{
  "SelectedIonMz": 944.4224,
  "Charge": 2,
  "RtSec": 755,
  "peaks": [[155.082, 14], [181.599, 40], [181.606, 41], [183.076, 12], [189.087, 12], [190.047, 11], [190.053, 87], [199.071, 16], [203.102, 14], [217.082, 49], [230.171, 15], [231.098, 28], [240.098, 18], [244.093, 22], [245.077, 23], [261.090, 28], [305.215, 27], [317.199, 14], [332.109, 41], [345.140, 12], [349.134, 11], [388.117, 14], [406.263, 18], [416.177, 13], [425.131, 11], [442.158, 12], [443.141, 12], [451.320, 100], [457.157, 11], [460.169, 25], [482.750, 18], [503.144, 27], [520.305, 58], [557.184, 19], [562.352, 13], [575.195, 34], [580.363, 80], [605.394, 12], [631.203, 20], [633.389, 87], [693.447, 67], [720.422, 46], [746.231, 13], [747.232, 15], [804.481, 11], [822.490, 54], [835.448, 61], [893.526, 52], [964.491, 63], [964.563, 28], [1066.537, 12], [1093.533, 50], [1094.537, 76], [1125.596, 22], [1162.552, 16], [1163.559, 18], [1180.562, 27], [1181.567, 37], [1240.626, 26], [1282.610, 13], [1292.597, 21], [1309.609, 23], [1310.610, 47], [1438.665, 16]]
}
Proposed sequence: [+42.0106]-M[+15.9949]TDDQDC[+57.0215]AAELEK[+304.2071]
ID confidence: confident, 99%
Modifications: acetylation on the N-terminus, oxidation on M1, carbamidomethylation on C7 and a TMTpro tag on K13 | Molecular formula: C69[13C]7H123N17[15N]2O32S2 | Calculated monoisotopic mass: 1886.8199 Da | Intensity explained: 35% | Cleavages seen: 7 of 12 | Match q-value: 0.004 | Protein match: Caspase-7 (Casp7, P97864) | Location: 1-13 | Observed mass: 1886.830 Da
Explained peaks: 451.320 -> y1, 190.053 -> b1, 580.363 -> y2, 693.447 -> y3, 822.490 -> y4, 893.526 -> y5, 332.109 -> internal TDD, 964.563 -> y6, 305.215 -> whole tag, 503.144 -> b4-H2O, 460.169 -> internal TDDQ, 631.203 -> b5-H2O, 388.117 -> b3-H2O, 746.231 -> b6-H2O, 562.352 -> y2-H2O, 457.157 -> b4-CH4SO, 804.481 -> y4-H2O

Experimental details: Sample: Mus musculus. Enzyme used for proteolysis: trypsin. Instrument used: Orbitrap Eclipse. Fragmentation used: HCD.